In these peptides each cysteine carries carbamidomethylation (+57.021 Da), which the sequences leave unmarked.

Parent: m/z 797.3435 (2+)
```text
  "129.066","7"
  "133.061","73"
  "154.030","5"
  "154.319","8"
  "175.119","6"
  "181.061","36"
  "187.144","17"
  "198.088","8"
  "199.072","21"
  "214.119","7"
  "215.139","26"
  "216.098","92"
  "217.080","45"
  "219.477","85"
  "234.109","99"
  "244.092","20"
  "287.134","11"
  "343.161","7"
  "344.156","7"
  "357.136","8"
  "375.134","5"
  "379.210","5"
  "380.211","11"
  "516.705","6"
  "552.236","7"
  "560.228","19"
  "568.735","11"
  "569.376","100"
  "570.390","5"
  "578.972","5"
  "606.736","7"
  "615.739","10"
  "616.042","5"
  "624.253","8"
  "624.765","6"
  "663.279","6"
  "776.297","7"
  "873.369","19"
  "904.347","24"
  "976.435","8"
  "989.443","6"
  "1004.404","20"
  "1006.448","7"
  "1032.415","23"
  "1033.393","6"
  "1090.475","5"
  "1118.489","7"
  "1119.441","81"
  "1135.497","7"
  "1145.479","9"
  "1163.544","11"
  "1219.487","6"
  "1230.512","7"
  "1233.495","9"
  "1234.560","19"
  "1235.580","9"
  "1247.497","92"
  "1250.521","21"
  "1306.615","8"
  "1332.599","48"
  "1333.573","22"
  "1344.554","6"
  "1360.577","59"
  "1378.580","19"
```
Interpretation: SQQDEERMDQLTN [very strong]
Mods: none; Error: -0.8 ppm; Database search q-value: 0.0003; Taxon: Drosophila melanogaster; Observed mass: 1592.672 Da; Specificity: one end was not made by the enzyme; Residues whose order the peaks leave open: S1-Q2, E6-R7
Peak labels: 133.06 (y1 +N) | 234.11 (y2 +T) | 1006.45 (y8) | 1135.50 (y9 +E) | 1250.52 (y10 +D) | 1378.58 (y11 +Q) | 216.10 (b2 +SQ) | 344.16 (b3 +Q) | 873.37 (b7) | 1004.40 (b8 +M) | 1119.44 (b9 +D) | 560.23 (b9^2+) | 1247.50 (b10 +Q) | 624.25 (b10^2+) | 1360.58 (b11 +L) | 217.08 (y2-NH3) | 989.44 (y8-NH3) | 1118.49 (y9-NH3) | 1233.50 (y10-NH3) | 198.09 (b2-H2O) | 199.07 (b2-NH3) | 615.74 (b10-NH3^2+) | 187.14 (int LT-CO) | 215.14 (int LT) | 244.09 (int QD) | 375.13 (int MDQ)

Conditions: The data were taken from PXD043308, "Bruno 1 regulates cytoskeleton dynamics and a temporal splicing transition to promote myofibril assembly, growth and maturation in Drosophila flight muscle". Source species: Drosophila melanogaster. The sample: material: flight muscle. Proteolytic enzyme: trypsin. Fragmentation was carried out by HCD, with Q Exactive HF as the instrument.